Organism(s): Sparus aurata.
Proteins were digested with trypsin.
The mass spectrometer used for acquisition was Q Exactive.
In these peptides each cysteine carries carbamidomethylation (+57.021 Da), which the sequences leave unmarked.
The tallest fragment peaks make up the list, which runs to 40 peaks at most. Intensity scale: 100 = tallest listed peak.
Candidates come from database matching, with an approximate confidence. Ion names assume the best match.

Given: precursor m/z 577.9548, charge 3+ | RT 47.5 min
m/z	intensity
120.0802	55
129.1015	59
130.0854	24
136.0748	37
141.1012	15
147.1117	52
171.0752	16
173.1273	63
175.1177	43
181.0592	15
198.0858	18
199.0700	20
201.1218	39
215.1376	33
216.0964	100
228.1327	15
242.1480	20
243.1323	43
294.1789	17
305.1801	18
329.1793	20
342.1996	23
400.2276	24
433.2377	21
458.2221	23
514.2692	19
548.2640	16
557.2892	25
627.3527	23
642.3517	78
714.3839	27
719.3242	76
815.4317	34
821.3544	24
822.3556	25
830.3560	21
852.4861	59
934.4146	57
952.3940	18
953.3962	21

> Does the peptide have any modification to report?
No, there is none to report.

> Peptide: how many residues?
Its length is 16 residues.

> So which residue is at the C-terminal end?
Lysine, K.

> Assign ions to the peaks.
147.1117 is y1, 305.1801 is y3, 433.2377 is y4, 548.2640 is y5, 719.3242 is y7, 934.4146 is y9, 216.0964 is b2, 329.1793 is b3, 458.2221 is b4, 557.2892 is b5, 129.1015 is y1-H2O, 130.0854 is y1-NH3, 830.3560 is y8-NH3, 198.0858 is b2-H2O, 199.0700 is b2-NH3, 342.1996 is internal LEV

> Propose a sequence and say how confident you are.
SQLEVLQSQGNDQGTK
Assignment confidence: 0.99

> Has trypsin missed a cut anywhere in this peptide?
Zero missed sites.

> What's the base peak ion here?
Assignment for m/z 216.0964: b2, i.e. the first 2 residues (SQ), charge 1+.

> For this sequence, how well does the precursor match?
The error is -0.5 ppm, given a calculated m/z of 577.9551.

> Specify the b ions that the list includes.
b2, b3, b4 and b5.